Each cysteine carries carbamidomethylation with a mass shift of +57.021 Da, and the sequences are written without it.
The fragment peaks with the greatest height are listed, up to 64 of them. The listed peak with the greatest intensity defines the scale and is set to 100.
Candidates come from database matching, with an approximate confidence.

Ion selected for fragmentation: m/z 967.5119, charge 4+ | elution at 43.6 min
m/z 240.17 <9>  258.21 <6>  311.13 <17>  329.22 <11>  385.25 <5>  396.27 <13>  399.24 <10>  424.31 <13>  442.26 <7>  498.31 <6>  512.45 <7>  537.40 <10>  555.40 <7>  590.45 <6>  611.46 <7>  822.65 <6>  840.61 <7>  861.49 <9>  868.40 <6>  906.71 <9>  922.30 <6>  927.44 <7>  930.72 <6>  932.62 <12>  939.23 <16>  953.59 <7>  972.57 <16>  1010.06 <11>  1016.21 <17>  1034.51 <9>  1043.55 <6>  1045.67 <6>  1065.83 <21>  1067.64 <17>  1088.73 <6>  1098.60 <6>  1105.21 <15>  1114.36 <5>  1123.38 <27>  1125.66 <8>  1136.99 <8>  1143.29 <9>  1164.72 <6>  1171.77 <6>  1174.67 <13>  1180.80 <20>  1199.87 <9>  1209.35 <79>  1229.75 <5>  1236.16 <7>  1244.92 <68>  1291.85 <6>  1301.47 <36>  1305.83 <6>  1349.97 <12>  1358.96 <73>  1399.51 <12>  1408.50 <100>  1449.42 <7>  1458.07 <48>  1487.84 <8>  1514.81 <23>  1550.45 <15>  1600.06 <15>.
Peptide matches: {"EQAILLTALVVDLAGDDVSTARKPTDEIASALEQEGK": "secure"}
Mods: none
Theoretical neutral mass: 3866.0161 Da
Precursor mass error: +0.6 ppm
Intensity explained: 77%
Bond coverage: 23 of 36
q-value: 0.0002
Residues whose order the peaks leave open: E1-Q2, T7-A8, S19-T20, A21-K23, P24-D26, S30-L32, E33-K37
Fragment matches: 240.17 (b2-H2O), 258.21 (b2), 311.13 (b3-H2O), 329.22 (b3), 424.31 (b4-H2O), 442.26 (b4), 537.40 (b5-H2O), 555.40 (b5), 590.45 (y5), 822.65 (b8-H2O), 840.61 (b8), 861.49 (y8), 922.30 (y17^2), 932.62 (y9), 939.23 (y27^3), 953.59 (b9), 972.57 (y18^2 or y28^3), 1010.06 (y29^3), 1016.21 (y19^2), 1045.67 (y10), 1065.83 (y20^2), 1067.64 (y31^3), 1105.21 (y32^3), 1114.36 (y21-H2O^2), 1123.38 (y21^2), 1171.77 (y22-H2O^2), 1174.67 (y11), 1180.80 (y22^2), 1209.35 (y23^2), 1244.92 (y24^2), 1301.47 (y25^2), 1349.97 (y26-H2O^2), 1358.96 (y26^2), 1399.51 (y27-H2O^2), 1408.50 (y27^2), 1458.07 (y28^2), 1487.84 (y14)

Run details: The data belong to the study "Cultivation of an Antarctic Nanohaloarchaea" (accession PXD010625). Sample details: run type: fraction series; organism: Candidatus Nanohaloarchaeum antarcticus with Halorubrum lacusprofundi (enrichment co-culture); material: cells (whole cell protein extract); extract: SDS-PAGE gel slice, in-gel trypsin digest; fraction: gel slice 52-95 kDa. The protein sample was treated with trypsin for digestion. The mass spectrometer used for acquisition was Orbitrap Fusion Lumos. Fragment m/z values are accurate only to about 0.5.